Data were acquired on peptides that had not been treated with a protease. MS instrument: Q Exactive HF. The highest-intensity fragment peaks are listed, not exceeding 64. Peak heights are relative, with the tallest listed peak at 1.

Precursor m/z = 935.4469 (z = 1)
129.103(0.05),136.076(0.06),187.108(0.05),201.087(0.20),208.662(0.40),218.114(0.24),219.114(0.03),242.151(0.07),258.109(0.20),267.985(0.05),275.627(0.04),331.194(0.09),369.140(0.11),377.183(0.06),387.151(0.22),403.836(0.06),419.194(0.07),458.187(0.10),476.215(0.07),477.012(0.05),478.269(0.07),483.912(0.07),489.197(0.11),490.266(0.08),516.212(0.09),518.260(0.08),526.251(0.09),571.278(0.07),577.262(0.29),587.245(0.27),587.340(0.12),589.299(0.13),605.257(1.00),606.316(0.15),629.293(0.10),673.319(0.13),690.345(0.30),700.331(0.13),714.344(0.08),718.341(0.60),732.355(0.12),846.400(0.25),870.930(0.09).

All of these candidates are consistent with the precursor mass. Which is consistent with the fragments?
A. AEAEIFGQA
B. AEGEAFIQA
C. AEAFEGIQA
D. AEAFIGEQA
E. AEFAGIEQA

The peptide is AEGEAFIQA (B). Match counts for b and y ions: 4 for A, 10 for B, 7 for C, 6 for D and 7 for E.

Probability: 99%
Marked peaks: 605.26 -> b6+, 718.34 -> b7+, 690.35 -> a7+, 577.26 -> a6+, 587.25 -> b6-H2O+, 846.40 -> b8+, 218.11 -> y2+, 387.15 -> b4+, 201.09 -> b2+, 258.11 -> b3+, 700.33 -> b7-H2O+, 369.14 -> b4-H2O+, 458.19 -> b5+, 331.19 -> y3+, 242.15 -> int. IQ, 478.27 -> y4+, 219.11 -> int. AF